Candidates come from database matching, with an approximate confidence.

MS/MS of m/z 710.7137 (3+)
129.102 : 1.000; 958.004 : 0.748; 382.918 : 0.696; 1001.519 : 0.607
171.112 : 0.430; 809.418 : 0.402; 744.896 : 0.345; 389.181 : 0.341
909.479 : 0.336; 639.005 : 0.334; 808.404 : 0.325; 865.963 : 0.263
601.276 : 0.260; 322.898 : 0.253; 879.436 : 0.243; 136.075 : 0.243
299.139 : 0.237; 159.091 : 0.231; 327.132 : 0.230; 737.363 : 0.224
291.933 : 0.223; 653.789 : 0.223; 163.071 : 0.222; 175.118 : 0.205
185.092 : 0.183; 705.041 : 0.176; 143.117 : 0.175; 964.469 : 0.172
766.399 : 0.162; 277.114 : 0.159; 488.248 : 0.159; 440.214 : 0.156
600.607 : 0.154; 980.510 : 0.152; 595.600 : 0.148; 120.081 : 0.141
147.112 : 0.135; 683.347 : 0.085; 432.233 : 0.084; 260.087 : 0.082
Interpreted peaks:
ion	m/z
y1 +R	175.118
y14^2+	744.896
y15^2+ +E	809.418
y16^2+ +L	865.963
y17^2+ +S	909.479
y18^2+ +P	958.004
y18^3+	639.005
y19^2+ +S	1001.519
prec-NH3^3+	705.041
Imm-F	120.081
Likeliest peptide: KSPSLESLSRPPSLGFGNTR
Match confidence: 0.90
Chemical formula: C92H152N28O30
Matched intensity: 33%
Observed mass: 2129.119 Da

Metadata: Organism of origin: Mus musculus. Adult mouse brain lysate incubated with 5'-biotin RNA probes (A or m6A) on streptavidin-agarose, washed, eluted with free biotin; LC-MS/MS on Q Exactive HF, some runs by MudPIT. Recorded for this sample: material: brain lysate; extract: RNA pulldown eluate (biotin elution). Proteolytic enzyme: trypsin. Instrument: Q Exactive HF.